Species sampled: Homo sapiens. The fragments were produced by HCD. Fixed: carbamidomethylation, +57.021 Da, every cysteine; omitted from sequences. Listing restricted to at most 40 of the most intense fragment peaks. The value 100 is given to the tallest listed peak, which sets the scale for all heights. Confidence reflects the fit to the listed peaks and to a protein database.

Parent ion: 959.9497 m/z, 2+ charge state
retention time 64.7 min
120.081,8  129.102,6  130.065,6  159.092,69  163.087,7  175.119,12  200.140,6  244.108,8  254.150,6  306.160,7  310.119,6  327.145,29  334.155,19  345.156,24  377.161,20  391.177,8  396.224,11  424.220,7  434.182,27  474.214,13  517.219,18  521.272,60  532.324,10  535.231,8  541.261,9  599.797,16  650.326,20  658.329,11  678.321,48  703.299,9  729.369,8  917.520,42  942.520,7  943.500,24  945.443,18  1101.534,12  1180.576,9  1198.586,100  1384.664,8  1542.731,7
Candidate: [Carbamyl]-FWGTWPGVSEAHPGGYK (0.99)
Chemical formula: C91H119N23O24
Calculated mass: 1917.8798 Da
Precursor error: +2.6 ppm
Bond coverage: 10 of 16
Neutral mass: 1917.885 Da
Residues whose order the peaks leave open: F1-W2, G7-V8, S9-E10, G14-K17
Explained peaks: 424.220 -> y4; 521.272 -> y5; 658.329 -> y6; 729.369 -> y7; 945.443 -> y9; 1101.534 -> y11; 1198.586 -> y12; 599.797 -> y12++; 1384.664 -> y13; 1542.731 -> y15; 377.161 -> b2; 434.182 -> b3; 535.231 -> b4; 129.102 -> y1-H2O; 1180.576 -> y12-H2O; 517.219 -> b4-H2O; 703.299 -> b5-H2O; 163.087 -> a1; 244.108 -> WG internal; 254.150 -> PGV internal; 327.145 -> WGT-H2O internal; 345.156 -> WGT internal; 541.261 -> PGVSEA internal; 120.081 -> imm F; 159.092 -> imm W